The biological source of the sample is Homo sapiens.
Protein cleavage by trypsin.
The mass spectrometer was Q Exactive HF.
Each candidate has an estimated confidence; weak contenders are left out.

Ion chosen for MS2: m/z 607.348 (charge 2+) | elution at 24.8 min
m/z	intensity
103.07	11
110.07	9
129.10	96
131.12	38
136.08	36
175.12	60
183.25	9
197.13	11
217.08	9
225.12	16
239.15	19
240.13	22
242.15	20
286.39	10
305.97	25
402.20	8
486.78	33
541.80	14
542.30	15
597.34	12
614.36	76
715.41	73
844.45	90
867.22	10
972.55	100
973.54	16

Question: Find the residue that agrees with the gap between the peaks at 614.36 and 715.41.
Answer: The match is threonine (T): gap 101.05, residue mass 101.05.

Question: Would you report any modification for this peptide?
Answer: No modifications to list.

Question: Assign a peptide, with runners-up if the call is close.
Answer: IQKETPTLQR
Match confidence: 0.99

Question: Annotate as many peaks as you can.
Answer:
175.12,y1
614.36,y5
715.41,y6
844.45,y7
972.55,y8
486.78,y8++
242.15,b2
597.34,y5-NH3
541.80,y9-H2O++
542.30,y9-NH3++
225.12,b2-NH3

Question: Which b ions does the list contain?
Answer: b2.

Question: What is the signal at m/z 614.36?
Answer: What appears at m/z 614.36 is y5, namely the last 5 residues (PTLQR), charge 1+.